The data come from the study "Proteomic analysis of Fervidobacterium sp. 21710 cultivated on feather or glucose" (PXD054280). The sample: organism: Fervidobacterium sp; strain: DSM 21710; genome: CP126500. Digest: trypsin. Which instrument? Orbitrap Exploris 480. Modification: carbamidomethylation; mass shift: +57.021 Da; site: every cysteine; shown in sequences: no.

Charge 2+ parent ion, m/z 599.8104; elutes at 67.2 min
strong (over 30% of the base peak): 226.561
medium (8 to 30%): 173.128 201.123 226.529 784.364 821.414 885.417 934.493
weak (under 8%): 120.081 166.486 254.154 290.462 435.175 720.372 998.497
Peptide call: TVITSVEM(ox)FR
Certainty: 90%
Modified residues: oxidation on M8 | Precursor error: -0.1 ppm | Share of listed intensity explained: 41% | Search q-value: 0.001
Peaks accounted for:
m/z 120.081: immonium F
m/z 173.128: a2
m/z 201.123: b2
m/z 720.372: y6-CH4SO
m/z 784.364: y6
m/z 821.414: y7-CH4SO
m/z 885.417: y7
m/z 934.493: y8-CH4SO
m/z 998.497: y8